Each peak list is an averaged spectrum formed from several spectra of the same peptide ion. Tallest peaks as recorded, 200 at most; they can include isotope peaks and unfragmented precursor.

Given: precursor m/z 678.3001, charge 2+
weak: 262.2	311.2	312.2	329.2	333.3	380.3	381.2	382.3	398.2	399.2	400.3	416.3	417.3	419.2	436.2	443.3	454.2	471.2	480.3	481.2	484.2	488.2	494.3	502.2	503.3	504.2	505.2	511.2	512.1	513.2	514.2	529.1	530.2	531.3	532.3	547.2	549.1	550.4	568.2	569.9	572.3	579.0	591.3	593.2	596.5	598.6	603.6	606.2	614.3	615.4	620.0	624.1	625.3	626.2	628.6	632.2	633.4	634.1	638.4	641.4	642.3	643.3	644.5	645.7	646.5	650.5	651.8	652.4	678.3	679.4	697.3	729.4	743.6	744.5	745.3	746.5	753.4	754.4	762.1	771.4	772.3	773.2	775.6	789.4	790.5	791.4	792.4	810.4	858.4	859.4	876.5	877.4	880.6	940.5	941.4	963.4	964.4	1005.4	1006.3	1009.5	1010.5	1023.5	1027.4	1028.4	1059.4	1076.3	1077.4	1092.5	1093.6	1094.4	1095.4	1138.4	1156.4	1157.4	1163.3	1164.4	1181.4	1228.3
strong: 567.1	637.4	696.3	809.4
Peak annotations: y6 = 696.3, y7 = 809.4, y5 = 567.1, y10 = 1156.4, y9 = 1027.4, y7 13C = 810.4, y6 13C = 697.3, y8 = 940.5, b6-NH3 = 643.3, b5-NH3 = 530.2, y5 13C = 568.2, b6-H2O = 642.3, b4-NH3 = 399.2, b7-NH3 = 772.3, b7-H2O = 771.4, y10 13C = 1157.4, y11²⁺ = 614.3, y4 = 480.3, y9 13C = 1028.4, b5-H2O = 529.1, y8 13C = 941.4, b3-H2O = 311.2, y7-H2O = 791.4, y3 = 333.3, y2 = 262.2, b3 = 329.2, b4-NH3 13C = 400.3, b8 = 876.5, b5 = 547.2, b9 = 1023.5, b11 = 1181.4, b4-H2O = 398.2, b10 = 1094.4, b8-NH3 = 859.4, b7-NH3 13C = 773.2, b10-NH3 = 1077.4, b8-H2O = 858.4, b4 = 416.3, b7 = 789.4, b5-NH3 13C = 531.3, y4 13C = 481.2, b8 13C = 877.4, b10 13C = 1095.4, b7 13C = 790.5
Suggested sequence: QAESMLESM(ox)ASR - confident, 99%
Molecular formula: C52H90N16O22S2
Monoisotopic mass: 1354.5857 Da
Explained intensity: 60%
Cleavages seen: 11 of 11
From protein: Protein YciE (yciE, P21363)
Position in protein: 20-31
Taxon: Escherichia coli

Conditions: Material from Escherichia coli was analysed. The peptide ions were fragmented by CID. Fragment m/z values are accurate only to about 0.5.